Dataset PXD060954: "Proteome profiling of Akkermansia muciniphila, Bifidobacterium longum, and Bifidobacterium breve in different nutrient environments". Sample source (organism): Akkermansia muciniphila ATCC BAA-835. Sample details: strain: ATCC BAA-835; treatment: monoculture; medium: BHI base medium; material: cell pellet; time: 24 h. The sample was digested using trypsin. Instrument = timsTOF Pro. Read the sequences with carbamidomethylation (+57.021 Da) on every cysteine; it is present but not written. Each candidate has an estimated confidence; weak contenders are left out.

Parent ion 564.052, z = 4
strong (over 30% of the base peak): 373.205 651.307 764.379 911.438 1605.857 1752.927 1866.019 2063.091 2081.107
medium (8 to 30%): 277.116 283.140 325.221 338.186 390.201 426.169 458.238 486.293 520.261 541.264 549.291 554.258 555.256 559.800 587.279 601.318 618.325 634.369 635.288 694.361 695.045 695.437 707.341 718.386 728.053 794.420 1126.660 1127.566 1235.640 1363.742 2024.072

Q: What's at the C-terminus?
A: Arginine, i.e. R.

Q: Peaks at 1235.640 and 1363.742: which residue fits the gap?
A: Gap 128.102: lysine (K), residue mass 128.095.

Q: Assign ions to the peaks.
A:
ion	m/z
y2	338.186
y4	554.258
y5	651.307
y7	911.438
y8(2+)	520.261
y10	1235.640
y10(2+)	618.325
y11	1363.742
y13	1605.857
y14	1752.927
y15	1866.019
y17	2024.072
y18	2081.107
y18(3+)	694.361
y19(3+)	728.053
y13-18(2+)	794.420
y18-18	2063.091
p-17(4+)	559.800
int. FE	277.116
int. KPV	325.221
int. LFE	390.201

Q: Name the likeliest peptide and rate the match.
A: ATGGTLFEIKPVKPYPSEYR - very high, 99%

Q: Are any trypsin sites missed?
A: The peptide contains none.